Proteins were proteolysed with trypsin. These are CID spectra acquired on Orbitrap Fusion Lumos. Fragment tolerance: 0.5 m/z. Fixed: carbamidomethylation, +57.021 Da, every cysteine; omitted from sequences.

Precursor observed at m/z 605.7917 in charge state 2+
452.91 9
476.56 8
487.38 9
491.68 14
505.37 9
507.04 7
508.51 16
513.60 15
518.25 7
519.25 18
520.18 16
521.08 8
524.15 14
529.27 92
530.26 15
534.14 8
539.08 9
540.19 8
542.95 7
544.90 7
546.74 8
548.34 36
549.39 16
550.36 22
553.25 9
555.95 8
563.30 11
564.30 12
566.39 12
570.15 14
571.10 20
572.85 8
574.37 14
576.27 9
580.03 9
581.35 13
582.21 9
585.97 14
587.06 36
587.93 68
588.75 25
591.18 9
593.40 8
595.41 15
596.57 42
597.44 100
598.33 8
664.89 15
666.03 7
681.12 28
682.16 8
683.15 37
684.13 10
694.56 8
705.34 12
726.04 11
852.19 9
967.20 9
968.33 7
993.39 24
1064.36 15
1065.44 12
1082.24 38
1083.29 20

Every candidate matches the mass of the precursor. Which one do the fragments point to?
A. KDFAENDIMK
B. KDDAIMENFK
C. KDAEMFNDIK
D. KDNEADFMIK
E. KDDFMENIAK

E. Matched b and y fragment ions: 5 for A, 5 for B, 4 for C, 5 for D and 7 for E.

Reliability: 99%
Peak labels: 574.37 (y(5)), 596.57 (parent-H2O++), 705.34 (y(6)), 967.20 (y(8)), 993.39 (b(8)), 1064.36 (b(9)), 1065.44 (b(9) M+1), 1082.24 (y(9)), 1083.29 (y(9) M+1)